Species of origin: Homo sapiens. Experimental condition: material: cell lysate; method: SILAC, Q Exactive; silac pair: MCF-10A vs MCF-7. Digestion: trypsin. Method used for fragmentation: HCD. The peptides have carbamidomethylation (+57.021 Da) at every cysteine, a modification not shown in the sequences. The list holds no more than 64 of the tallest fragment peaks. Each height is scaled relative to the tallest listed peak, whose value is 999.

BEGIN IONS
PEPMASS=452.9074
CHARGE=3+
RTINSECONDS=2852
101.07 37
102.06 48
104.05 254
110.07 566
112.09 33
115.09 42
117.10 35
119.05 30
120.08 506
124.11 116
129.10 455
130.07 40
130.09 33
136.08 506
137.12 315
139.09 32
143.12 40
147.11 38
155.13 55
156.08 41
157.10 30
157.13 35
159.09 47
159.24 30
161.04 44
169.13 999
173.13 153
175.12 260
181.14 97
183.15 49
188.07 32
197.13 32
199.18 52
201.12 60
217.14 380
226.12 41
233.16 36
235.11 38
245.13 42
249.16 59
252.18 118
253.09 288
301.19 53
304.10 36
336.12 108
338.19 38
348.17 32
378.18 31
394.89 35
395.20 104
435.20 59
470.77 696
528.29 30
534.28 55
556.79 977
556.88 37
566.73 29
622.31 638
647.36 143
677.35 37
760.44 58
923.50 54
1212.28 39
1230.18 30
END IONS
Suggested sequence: LMGDYLLRGYR (confident, 99%)
Molecular formula: C61H97N17O16S
Share of listed intensity explained: 47%
Source protein: Protein ZNRD2 (ZNRD2, O60232)
Location: 37-47
Species: Homo sapiens
Observed mass: 1355.700 Da
Ions assigned:
175.12  y1
338.19  y2
395.20  y3
470.77  y7^2
528.29  y8^2
556.79  y9^2
622.31  y10^2
245.13  b2
378.18  y3-NH3
534.28  y4-NH3
647.36  y5-NH3
760.44  y6-NH3
923.50  y7-NH3
217.14  a2
304.10  internal-MGD
336.12  internal-GDY
104.05  imm M
112.09  imm R-NH3
136.08  imm Y